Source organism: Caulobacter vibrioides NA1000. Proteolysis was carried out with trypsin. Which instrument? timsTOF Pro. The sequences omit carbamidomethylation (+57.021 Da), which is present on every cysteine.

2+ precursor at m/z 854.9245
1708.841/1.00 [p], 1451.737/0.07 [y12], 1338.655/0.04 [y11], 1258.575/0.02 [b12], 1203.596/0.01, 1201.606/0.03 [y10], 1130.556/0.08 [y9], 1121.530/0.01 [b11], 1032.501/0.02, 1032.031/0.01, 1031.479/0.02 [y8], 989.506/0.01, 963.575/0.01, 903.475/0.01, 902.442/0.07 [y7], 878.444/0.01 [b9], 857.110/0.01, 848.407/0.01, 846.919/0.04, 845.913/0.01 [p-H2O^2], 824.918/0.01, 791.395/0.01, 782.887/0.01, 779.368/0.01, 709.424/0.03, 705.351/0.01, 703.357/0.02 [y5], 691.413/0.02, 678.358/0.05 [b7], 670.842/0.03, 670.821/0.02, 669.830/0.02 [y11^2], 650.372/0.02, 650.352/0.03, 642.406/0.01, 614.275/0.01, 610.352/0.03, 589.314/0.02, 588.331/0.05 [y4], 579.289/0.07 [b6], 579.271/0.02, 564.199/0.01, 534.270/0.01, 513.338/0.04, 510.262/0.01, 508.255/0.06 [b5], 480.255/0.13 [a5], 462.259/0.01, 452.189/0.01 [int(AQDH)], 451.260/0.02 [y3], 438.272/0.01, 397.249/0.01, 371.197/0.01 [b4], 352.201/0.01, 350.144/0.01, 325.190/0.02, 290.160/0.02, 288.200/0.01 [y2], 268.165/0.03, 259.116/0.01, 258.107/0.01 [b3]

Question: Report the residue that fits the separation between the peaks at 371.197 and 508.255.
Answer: Between the peaks lies a gap of 137.058, matching histidine (H), for which the residue mass is 137.059.

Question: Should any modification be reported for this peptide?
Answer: None.

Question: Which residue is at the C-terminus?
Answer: Arginine, written R.

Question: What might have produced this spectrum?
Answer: GAELHAVEAQDHYLR
Posterior probability: 99%

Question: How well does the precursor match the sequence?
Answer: m/z (calc) = 854.9237; error = +0.9 ppm.

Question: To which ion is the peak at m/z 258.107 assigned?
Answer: What appears at m/z 258.107 is b3, namely the first 3 residues (GAE), charge 1+.

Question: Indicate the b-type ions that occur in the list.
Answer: b3, b4, b5, b6, b7, b9, b11 and b12.